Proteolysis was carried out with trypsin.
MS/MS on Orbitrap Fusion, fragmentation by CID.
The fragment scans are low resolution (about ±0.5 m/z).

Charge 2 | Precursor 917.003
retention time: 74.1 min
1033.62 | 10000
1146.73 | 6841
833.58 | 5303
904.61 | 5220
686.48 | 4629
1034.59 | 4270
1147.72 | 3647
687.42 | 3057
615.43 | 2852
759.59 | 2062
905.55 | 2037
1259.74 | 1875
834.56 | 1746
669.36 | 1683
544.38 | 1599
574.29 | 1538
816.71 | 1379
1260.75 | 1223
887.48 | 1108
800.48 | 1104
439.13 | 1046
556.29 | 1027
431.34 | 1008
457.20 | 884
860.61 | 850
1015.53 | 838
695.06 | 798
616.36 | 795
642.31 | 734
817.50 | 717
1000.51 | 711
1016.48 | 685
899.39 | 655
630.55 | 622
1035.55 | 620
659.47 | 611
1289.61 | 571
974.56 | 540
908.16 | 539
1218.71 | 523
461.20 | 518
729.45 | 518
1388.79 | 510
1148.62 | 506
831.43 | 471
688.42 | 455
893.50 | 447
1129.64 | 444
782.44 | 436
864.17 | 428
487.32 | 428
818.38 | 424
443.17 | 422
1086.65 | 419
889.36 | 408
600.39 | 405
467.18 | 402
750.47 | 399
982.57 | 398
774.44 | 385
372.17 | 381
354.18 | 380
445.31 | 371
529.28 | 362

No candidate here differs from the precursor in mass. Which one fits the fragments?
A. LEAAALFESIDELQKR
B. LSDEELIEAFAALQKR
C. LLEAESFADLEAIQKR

B, sequence LSDEELIEAFAALQKR.

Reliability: confident, 99%
Fragment matches: 1033.62 is y9, 1146.73 is y10, 833.58 is y7, 904.61 is y8, 686.48 is y6, 1034.59 is y9 iso1, 1147.72 is y10 iso1, 615.43 is y5, 759.59 is y13++, 905.55 is y8 iso1, 1259.74 is y11, 834.56 is y7 iso1, 669.36 is b6-H2O, 544.38 is y4, 574.29 is b5, 1260.75 is y11 iso1, 800.48 is b7, 556.29 is b5-H2O, 431.34 is y3, 860.61 is y15++, 695.06 is y12++, 616.36 is y5 iso1, 1000.51 is b9, 630.55 is y11++, 659.47 is a6, 1289.61 is b12, 908.16 is precursor-H2O++, 1218.71 is b11, 1388.79 is y12, 782.44 is b7-H2O, 982.57 is b9-H2O, 445.31 is b4